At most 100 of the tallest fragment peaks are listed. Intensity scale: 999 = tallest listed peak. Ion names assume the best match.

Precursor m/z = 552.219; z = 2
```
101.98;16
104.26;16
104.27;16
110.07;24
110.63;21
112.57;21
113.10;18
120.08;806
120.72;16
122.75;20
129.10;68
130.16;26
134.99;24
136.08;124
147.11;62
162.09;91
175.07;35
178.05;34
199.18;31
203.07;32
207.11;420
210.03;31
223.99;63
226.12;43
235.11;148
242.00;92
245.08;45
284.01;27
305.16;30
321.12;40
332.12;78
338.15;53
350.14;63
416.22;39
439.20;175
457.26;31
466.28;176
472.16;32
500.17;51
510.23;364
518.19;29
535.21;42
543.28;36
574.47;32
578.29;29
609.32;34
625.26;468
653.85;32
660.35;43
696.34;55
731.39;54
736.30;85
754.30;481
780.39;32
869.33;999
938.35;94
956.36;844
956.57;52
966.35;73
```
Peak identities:
  120.08 Imm-F
  175.07 internal-SD-CO
  203.07 internal-SD
  207.11 a2
  235.11 b2
  245.08 internal-DE
  321.12 y2-NH3
  332.12 b3-H2O
  338.15 y2
  350.14 b3
  439.20 y3
  510.23 y4
  625.26 y5
  736.30 y6-H2O
  754.30 y6
  869.33 y7
  938.35 y8-H2O
  956.36 y8
Potential peptides:
1. FSDEDATRM(diox)	fairly confident
Modified residues: dioxidation on M9
Elemental formula: C43H66N12O20S
Explained intensity: 75%
Cleavages seen: 7 of 8
Order not shown by the fragments: R8-M9

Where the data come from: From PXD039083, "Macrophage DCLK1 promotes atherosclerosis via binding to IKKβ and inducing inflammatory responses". This sample is of Homo sapiens origin. Recorded for this sample: strain: HEK293T; material: cell lysate immunoprecipitate; genotype: Flag-DCLK1 overexpression; extract: co-immunoprecipitation. Proteins were digested with trypsin. The instrument in this experiment was Q Exactive Plus; ions were fragmented by HCD.